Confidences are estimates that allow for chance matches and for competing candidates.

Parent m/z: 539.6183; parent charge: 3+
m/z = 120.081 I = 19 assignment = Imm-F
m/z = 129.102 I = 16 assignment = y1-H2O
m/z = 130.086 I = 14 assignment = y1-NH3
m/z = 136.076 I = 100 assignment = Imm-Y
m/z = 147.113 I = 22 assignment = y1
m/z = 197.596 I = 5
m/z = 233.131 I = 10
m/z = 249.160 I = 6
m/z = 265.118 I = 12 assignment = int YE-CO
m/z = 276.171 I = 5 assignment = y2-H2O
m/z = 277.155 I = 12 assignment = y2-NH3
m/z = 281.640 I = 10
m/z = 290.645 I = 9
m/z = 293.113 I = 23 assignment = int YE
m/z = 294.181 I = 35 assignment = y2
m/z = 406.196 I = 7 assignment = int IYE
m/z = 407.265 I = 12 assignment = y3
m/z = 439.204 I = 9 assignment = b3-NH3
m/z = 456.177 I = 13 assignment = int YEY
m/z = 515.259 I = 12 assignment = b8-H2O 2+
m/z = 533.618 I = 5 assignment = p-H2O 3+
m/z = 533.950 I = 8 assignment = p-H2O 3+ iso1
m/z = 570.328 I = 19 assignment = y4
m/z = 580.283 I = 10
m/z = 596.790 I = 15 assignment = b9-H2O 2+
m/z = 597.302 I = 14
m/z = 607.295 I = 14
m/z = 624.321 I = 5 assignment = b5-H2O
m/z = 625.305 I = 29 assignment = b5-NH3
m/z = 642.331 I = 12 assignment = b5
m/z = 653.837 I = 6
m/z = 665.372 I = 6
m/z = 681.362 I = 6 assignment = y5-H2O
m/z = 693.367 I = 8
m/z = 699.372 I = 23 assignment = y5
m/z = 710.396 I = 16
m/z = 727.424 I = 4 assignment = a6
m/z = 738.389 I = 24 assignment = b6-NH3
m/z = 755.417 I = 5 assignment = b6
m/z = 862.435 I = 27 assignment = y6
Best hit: [Carbamidomethyl]-QNRVSIYEYLFK
Estimated probability: 70%
Precursor neutral mass: 1615.833 Da

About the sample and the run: Sampled organism(s): Trichoplusia ni. Recorded for this sample: strain: High Five cells; material: purified recombinant human UBR4/KCMF1/CALM1 complex with copurified insect proteins; extract: HisTrap affinity and size-exclusion purification. The protein sample was treated with trypsin for digestion. Spectra were acquired by HCD fragmentation; the instrument was Orbitrap Exploris 480.